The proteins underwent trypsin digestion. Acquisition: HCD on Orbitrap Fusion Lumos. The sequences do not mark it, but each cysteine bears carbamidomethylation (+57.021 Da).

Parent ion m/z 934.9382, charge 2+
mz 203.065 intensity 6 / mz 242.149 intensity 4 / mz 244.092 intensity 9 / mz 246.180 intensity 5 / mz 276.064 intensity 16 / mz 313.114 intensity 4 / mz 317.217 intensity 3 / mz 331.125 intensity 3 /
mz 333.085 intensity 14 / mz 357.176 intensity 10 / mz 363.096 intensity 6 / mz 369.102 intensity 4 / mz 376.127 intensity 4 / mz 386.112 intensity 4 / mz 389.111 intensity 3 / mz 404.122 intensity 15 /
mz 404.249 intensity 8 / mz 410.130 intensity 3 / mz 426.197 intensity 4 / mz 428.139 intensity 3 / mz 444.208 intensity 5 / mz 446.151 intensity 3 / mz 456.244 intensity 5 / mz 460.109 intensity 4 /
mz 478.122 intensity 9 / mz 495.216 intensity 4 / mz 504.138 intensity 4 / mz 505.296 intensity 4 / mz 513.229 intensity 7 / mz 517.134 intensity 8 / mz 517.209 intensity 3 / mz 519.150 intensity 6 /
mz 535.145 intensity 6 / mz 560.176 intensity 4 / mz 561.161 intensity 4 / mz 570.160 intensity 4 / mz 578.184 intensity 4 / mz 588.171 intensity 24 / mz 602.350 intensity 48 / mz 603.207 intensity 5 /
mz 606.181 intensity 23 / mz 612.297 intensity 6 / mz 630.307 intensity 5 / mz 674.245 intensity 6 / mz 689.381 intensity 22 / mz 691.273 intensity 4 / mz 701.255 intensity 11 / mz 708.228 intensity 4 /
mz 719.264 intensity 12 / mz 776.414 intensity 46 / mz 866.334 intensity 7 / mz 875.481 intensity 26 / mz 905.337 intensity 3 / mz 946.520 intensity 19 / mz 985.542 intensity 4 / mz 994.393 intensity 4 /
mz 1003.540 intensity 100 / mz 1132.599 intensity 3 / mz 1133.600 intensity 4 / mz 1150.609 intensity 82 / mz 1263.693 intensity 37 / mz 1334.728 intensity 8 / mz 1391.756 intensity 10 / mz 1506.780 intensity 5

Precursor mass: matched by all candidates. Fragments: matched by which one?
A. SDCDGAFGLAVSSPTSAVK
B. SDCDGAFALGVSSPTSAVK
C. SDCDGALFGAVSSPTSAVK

Candidate C.

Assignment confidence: high
Matched peaks:
* 203.065 = b2
* 242.149 = internal-GAL
* 244.092 = internal-DGA
* 246.180 = y2
* 276.064 = internal-DC
* 317.217 = y3
* 333.085 = internal-CDG
* 357.176 = internal-DGAL
* 363.096 = b3
* 404.122 = internal-CDGA
* 404.249 = y4
* 456.244 = internal-PTSAV
* 460.109 = b4-18
* 478.122 = b4
* 505.296 = y5
* 517.134 = b5-18
* 535.145 = b5
* 578.184 = a6
* 588.171 = b6-18
* 602.350 = y6
* 606.181 = b6
* 689.381 = y7
* 691.273 = a7
* 701.255 = b7-18
* 719.264 = b7
* 776.414 = y8
* 866.334 = b8
* 875.481 = y9
* 905.337 = b9-18
* 946.520 = y10
* 994.393 = b10
* 1003.540 = y11
* 1132.599 = y12-18
* 1133.600 = y12-18 M+1
* 1150.609 = y12
* 1263.693 = y13
* 1334.728 = y14
* 1391.756 = y15
* 1506.780 = y16